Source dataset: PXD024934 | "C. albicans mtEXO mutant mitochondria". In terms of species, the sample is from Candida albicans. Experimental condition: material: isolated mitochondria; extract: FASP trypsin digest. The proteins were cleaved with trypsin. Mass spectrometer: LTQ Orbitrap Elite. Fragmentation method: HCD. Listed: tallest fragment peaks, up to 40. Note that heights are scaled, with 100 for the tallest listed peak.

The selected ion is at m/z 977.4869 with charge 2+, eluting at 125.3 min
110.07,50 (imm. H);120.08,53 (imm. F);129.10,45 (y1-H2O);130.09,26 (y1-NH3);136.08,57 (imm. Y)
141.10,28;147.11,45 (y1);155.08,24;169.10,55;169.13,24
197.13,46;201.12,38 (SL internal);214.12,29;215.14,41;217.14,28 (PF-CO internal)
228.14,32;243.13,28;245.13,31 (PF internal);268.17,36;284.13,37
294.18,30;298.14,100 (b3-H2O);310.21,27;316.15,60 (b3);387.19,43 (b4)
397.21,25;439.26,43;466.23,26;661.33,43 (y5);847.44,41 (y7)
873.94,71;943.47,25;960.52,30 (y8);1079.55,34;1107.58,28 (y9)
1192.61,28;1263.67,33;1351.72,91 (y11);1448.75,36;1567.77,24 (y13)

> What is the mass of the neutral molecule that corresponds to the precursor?
Result 1952.959 Da; calc: (m/z − 1.00728) × 2.

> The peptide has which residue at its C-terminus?
Lysine (K)

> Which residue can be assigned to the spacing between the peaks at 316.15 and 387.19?
The residue matching the gap of 71.04 is alanine (A), residue mass 71.04.

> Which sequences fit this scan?
#1 DSLASEPFFLSVHDVYK	0.99

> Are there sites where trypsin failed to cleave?
No site was missed.

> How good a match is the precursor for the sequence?
The computed m/z is 977.4833; the error is therefore +3.7 ppm.

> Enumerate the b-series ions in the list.
b3 and b4.